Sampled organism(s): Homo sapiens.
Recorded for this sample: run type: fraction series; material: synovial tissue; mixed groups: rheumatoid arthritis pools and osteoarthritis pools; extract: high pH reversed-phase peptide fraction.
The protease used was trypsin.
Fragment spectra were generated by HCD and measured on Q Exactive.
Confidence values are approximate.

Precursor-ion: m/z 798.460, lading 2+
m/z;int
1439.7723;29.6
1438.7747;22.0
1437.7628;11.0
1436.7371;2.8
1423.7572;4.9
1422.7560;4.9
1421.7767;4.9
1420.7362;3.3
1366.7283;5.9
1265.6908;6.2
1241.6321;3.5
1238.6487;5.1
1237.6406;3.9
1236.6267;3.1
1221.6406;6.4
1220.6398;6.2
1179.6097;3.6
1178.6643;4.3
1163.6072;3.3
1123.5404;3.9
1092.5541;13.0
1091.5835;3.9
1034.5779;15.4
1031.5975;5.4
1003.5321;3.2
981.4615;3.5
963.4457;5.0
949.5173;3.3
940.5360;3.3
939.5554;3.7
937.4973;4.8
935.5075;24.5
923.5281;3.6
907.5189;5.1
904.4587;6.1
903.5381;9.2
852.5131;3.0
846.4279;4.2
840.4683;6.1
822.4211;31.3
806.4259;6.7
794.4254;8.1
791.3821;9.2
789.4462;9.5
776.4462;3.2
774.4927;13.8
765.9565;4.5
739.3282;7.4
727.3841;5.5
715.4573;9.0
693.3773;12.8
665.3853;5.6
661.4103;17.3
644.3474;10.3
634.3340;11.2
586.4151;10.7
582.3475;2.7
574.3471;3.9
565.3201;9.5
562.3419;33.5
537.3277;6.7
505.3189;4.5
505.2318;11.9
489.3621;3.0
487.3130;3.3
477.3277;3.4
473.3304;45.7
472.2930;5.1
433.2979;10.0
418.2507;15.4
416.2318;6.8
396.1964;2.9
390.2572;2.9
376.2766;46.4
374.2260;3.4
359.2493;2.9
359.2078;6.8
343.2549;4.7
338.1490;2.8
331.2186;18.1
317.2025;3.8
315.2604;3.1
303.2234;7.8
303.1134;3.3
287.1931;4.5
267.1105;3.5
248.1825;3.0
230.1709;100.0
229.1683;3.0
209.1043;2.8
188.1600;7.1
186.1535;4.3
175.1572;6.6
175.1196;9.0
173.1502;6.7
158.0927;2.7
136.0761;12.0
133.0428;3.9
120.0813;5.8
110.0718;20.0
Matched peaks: y1 +K(tmt) at 376.2766, y2 +E at 505.3189, y3 +G at 562.3419, y4 +V at 661.4103, y5 +L at 774.4927, y6 +E at 903.5381, y7 +Q at 1031.5975, y8 +F at 1178.6643, y9 +S at 1265.6908, b1 +(tmt)-T at 331.2186, b2 +S at 418.2507, b3 +F at 565.3201, b4 +Q at 693.3773, b5 +E at 822.4211, b6 +L at 935.5075, b7 +V at 1034.5779, b9 +GE at 1220.6398, y1-NH3 at 359.2493, y2-H2O at 487.3130, a1 at 303.2234, a2 at 390.2572, a3 at 537.3277, a4 at 665.3853, a5 at 794.4254, precursor-H2O(2+) at 789.4462, imm(F) at 120.0813, cleaved tag at 230.1709, b9 isotope at 1221.6406
What it could be:
1. (tmt)-TSFQELVGEK(tmt) | near certain
Mods: a TMT 6/10/11-plex tag on the N-terminus and a TMT 6/10/11-plex tag on K10 | Theoretical neutral mass: 1594.8972 Da | Explained intensity: 48% | Bonds covered: 9 of 9 | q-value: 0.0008 | Protein: Prostaglandin G/H synthase 1 (PTGS1, P23219) | Taxon: Homo sapiens | Cleavage: one end was not made by the enzyme